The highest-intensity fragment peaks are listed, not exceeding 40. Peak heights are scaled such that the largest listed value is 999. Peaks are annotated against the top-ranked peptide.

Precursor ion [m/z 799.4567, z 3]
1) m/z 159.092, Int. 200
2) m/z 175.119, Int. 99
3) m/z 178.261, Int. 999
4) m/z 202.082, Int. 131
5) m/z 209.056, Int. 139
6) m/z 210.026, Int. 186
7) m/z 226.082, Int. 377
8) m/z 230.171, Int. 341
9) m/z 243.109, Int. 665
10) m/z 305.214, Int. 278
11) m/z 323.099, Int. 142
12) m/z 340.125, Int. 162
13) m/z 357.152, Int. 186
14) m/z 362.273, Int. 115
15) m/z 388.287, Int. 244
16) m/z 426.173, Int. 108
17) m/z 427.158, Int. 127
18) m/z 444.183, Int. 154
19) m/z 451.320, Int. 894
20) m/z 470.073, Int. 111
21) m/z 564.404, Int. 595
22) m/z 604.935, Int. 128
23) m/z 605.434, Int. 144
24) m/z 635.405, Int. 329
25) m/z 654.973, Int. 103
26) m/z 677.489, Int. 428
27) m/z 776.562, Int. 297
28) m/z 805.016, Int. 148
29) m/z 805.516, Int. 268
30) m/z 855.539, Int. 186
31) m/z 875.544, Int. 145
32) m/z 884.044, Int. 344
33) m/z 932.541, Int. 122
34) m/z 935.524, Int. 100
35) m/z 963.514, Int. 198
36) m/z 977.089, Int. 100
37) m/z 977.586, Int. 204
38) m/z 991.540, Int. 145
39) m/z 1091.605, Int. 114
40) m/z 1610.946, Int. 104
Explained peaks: 451.320 [y1] | 564.404 [y2] | 677.489 [y3] | 776.562 [y4] | 604.935 [y5^2] | 805.016 [y9^2] | 855.539 [y10^2] | 884.044 [y11^2] | 977.089 [y12^2] | 243.109 [b2] | 357.152 [b3] | 444.183 [b4] | 875.544 [y11-NH3^2] | 226.082 [b2-NH3] | 340.125 [b3-NH3] | 426.173 [b4-H2O] | 427.158 [b4-NH3] | 202.082 [internal NS] | 159.092 [immonium W] | 305.214 [whole tag] | 605.434 [y5^2+i] | 805.516 [y9^2+i] | 977.586 [y12^2+i]
Top candidate: NQNSWGTGEDVK(tmtpro)VILK(tmtpro) - 99%
Monoisotopic mass: 2395.3357 Da | Intensity explained: 64% | Bonds covered: 11 of 15 | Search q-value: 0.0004 | From protein: Lamin-B1 (Lmnb1, P14733) | Species: Mus musculus | Observed mass: 2395.348 Da | Order not fixed by the main ion series: N1-Q2, G8-V11

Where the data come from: The specimen is from Mus musculus. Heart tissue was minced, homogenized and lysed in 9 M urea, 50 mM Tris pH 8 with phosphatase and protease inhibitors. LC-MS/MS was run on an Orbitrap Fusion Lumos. The sample: material: heart. Proteolytic enzyme: trypsin. Note that the data were acquired on Orbitrap Fusion Lumos with HCD fragmentation.